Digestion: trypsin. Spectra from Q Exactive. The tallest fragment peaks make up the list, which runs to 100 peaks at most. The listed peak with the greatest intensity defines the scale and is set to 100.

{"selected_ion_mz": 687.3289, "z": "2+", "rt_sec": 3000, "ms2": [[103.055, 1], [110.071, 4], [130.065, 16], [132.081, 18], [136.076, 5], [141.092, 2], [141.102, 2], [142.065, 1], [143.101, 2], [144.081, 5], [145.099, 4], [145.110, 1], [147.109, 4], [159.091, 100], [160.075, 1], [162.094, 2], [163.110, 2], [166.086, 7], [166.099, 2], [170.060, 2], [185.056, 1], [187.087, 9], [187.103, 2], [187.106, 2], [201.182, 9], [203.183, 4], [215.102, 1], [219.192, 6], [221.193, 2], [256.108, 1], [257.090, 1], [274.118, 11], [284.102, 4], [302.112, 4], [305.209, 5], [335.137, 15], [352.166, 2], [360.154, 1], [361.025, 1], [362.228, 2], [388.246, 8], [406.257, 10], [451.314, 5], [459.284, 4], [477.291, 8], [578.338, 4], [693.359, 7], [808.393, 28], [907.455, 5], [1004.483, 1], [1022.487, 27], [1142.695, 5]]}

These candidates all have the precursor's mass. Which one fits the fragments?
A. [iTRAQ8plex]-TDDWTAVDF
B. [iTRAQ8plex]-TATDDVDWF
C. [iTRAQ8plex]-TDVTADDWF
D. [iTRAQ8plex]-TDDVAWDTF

Chosen: B ([iTRAQ8plex]-TATDDVDWF). Ion matches (b and y): 2 for A, 9 for B, 5 for C and 2 for D.

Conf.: firm
Annotation: imm W 159.091, b5 808.393, b7 1022.487, int DW-CO 274.118, b1 406.257, b2 477.291, y1 166.086, b4 693.359, b6 907.455, cleaved tag 305.209, int DW 302.112, b3 578.338, b2-H2O 459.284, int DV-CO 187.106, y2 352.166, int DV 215.102, b7-H2O 1004.483